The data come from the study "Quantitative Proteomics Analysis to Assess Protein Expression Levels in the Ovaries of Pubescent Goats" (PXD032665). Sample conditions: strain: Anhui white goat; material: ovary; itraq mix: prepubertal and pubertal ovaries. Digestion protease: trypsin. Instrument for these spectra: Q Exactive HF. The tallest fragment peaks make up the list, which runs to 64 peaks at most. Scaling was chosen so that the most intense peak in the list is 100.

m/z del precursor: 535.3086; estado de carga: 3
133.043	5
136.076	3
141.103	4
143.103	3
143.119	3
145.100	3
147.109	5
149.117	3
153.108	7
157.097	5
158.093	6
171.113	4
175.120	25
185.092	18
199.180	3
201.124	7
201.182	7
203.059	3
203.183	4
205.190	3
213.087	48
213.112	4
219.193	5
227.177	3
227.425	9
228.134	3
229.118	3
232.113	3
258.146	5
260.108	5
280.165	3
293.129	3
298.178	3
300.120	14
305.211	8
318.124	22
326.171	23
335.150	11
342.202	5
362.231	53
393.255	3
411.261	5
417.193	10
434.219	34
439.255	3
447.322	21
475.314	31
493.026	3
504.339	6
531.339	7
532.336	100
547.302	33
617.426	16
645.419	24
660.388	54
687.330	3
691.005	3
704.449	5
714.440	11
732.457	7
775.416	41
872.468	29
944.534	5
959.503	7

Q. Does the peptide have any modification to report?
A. Yes. Modification entry: an iTRAQ 8-plex tag on the N-terminus and carbamidomethylation on C11.

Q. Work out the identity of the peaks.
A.
  175.12 y1 +R
  335.15 y2 +C(cam)
  434.22 y3 +V
  547.30 y4 +I
  660.39 y5 +L
  775.42 y6 +D
  872.47 y7 +P
  959.50 y8 +S
  362.23 b1 +(itraq8)-G
  475.31 b2 +L
  532.34 b3 +G
  645.42 b4 +L
  732.46 b5 +S
  944.53 b7 +PD
  158.09 y1-17
  318.12 y2-17
  417.19 y3-17
  714.44 b5-18
  447.32 a2
  617.43 a4
  143.12 int. LG-28
  157.10 int. SP-28
  171.11 int. LG
  185.09 int. SP
  199.18 int. LI-28
  201.12 int. LS
  213.09 int. PD
  227.18 int. LI
  229.12 int. DL
  232.11 int. VC(cam)-28
  258.15 int. GLS
  260.11 int. VC(cam)
  280.17 int. LSP-18
  298.18 int. LSP
  300.12 int. SPD
  326.17 int. PDL
  342.20 int. DLI
  439.26 int. PDLI
  133.04 imm(C(cam))
  305.21 tag ion

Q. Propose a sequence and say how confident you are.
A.
1. (itraq8)-GLGLSPDLIVC(cam)R (99%)